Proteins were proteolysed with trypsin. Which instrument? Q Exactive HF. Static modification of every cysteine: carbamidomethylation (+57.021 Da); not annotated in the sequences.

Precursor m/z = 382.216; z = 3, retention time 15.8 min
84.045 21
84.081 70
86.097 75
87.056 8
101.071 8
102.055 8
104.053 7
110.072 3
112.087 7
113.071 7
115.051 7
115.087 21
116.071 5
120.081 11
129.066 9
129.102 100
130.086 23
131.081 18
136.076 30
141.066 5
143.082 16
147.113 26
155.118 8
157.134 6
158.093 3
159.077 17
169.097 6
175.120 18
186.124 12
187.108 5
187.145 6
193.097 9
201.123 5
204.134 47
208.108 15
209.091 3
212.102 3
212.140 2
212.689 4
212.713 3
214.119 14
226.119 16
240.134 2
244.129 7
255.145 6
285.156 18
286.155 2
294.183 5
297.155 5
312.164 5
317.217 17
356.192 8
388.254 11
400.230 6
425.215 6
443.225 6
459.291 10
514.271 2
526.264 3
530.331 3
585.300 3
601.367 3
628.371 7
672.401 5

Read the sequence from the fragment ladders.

At charge 3+, a precursor m/z of 382.216 gives a neutral mass of 1143.626 Da.

y ladder as read from the C-terminus, with water plus a proton (19.018) as the base:
y1 147.113: +128.095 = K
y2 204.134: +57.021 = G
y3 317.217: +113.083 = L/I
y4 388.254: +71.037 = A
y5 459.291: +71.037 = A
y6 530.331: +71.040 = A
y7 601.367: +71.036 = A
y8 672.401: +71.034 = A
Taking the last y ion from MH+ leaves 472.23 = a gap, not read here

Sequence with mass gaps: (472.23 Da)AAAAALGK. Any L could be I.

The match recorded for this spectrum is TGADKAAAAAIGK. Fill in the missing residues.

472.23 = TGADK (calculated 472.228)
Whole peptide: calculated 1143.625 Da, measured 1143.626.

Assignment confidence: 0.99
Explained peaks: imm(K-NH3) 84.081, imm(L/I) 86.097, y1-H2O+ 129.102, y1-NH3+ 130.086, a2+ 131.081, b2-H2O+ 141.066, y1+ 147.113, b2+ 159.077, y2-H2O+ 186.124, y2-NH3+ 187.108, y2+ 204.134, b3-H2O+ 212.102, AAA internal 214.119, AAAA internal 285.156, y3+ 317.217, y4+ 388.254, y5+ 459.291, b6-H2O+ 526.264, y6+ 530.331, y7+ 601.367, y8+ 672.401